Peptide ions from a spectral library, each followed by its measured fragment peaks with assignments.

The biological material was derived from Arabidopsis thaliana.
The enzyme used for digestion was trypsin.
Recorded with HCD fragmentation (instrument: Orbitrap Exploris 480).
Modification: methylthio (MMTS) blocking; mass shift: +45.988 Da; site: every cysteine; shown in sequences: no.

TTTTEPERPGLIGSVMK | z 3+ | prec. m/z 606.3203
1) mz: 129.10; i: 0.194; annotation: y1-H2O
2) mz: 130.09; i: 0.626; annotation: y1-NH3
3) mz: 141.07; i: 0.039
4) mz: 145.06; i: 0.052; annotation: GS internal
5) mz: 147.11; i: 0.263; annotation: y1
6) mz: 157.10; i: 0.220
7) mz: 159.08; i: 0.074
8) mz: 175.11; i: 0.587; annotation: a2
9) mz: 175.12; i: 0.135
10) mz: 185.09; i: 0.380; annotation: b2-H2O
11) mz: 187.14; i: 0.057
12) mz: 200.10; i: 0.056
13) mz: 203.10; i: 0.427; annotation: b2
14) mz: 227.29; i: 0.081
15) mz: 227.30; i: 0.053
16) mz: 228.10; i: 0.107
17) mz: 231.10; i: 0.038; annotation: TE internal
18) mz: 240.13; i: 0.057
19) mz: 242.11; i: 0.042
20) mz: 246.11; i: 0.154
21) mz: 260.14; i: 0.042; annotation: y2-H2O
22) mz: 278.15; i: 0.328; annotation: y2
23) mz: 286.14; i: 0.161; annotation: b3-H2O
24) mz: 313.19; i: 0.052
25) mz: 314.14; i: 0.087
26) mz: 341.18; i: 0.066
27) mz: 369.18; i: 0.044
28) mz: 428.58; i: 0.051
29) mz: 445.25; i: 0.039
30) mz: 475.23; i: 0.077
31) mz: 521.28; i: 0.104; annotation: y5
32) mz: 526.95; i: 0.071
33) mz: 560.63; i: 0.173
34) mz: 576.28; i: 0.074
35) mz: 579.97; i: 0.038
36) mz: 585.98; i: 0.041
37) mz: 594.65; i: 0.054
38) mz: 634.36; i: 0.056; annotation: y6
39) mz: 642.36; i: 1.000; annotation: y12^2
40) mz: 663.26; i: 0.044
41) mz: 690.32; i: 0.063
42) mz: 697.88; i: 0.090; annotation: y13-H2O^2
43) mz: 706.88; i: 0.247; annotation: y13^2
44) mz: 757.41; i: 0.426; annotation: y14^2
45) mz: 798.93; i: 0.057; annotation: y15-H2O^2
46) mz: 804.36; i: 0.059
47) mz: 807.93; i: 0.712; annotation: y15^2
48) mz: 858.46; i: 0.045; annotation: y16^2
49) mz: 858.95; i: 0.057; annotation: y16^2 isotope
50) mz: 889.50; i: 0.039
51) mz: 901.52; i: 0.089; annotation: y9
52) mz: 907.50; i: 0.057
53) mz: 978.58; i: 0.064
54) mz: 981.50; i: 0.041
55) mz: 1006.57; i: 0.086
56) mz: 1016.51; i: 0.054
57) mz: 1094.59; i: 0.042
58) mz: 1137.61; i: 0.075
59) mz: 1236.66; i: 0.041
60) mz: 1238.65; i: 0.061
61) mz: 1283.71; i: 0.096; annotation: y12
62) mz: 1309.72; i: 0.094
63) mz: 1337.70; i: 0.069
64) mz: 1468.75; i: 0.046
Chance of being right: 99%